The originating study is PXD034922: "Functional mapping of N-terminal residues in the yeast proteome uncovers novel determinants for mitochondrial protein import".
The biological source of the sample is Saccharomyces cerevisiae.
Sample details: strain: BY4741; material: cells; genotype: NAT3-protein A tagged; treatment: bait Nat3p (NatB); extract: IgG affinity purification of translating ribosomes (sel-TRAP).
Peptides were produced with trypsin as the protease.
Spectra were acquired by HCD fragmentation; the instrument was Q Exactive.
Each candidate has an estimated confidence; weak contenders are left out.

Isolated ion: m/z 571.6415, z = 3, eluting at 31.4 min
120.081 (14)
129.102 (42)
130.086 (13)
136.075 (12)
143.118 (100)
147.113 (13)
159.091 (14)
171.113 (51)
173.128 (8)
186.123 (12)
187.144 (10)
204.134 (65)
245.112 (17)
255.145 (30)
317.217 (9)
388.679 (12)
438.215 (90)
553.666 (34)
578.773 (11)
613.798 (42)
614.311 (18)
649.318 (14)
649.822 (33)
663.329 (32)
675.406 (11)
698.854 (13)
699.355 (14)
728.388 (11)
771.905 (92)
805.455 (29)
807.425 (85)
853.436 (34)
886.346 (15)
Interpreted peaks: y1 +K = 147.113 | y2 +G = 204.134 | y3 +I = 317.217 | y8 = 805.455 | y13²⁺ = 728.388 | y14²⁺ +S = 771.905 | y15²⁺ +A = 807.425 | b2 +VA = 171.113 | b12²⁺ = 663.329 | b13²⁺ +A = 698.854 | y1-H2O = 129.102 | y1-NH3 = 130.086 | y2-H2O = 186.123 | a2 = 143.118 | Imm-F = 120.081 | b13²⁺ iso1 = 699.355
Sequence: VASIDREHGFVNAIGK
Confidence: confident, 98%
Chemical formula: C75H121N23O23
Calculated monoisotopic mass: 1711.9006 Da
Matched intensity: 59%
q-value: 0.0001
Protein match: rRNA biogenesis protein RRP5 (RRP5, Q05022)
Species: Saccharomyces cerevisiae
Observed mass: 1711.903 Da
Stretches of unproven order: I4-H8, G9-N12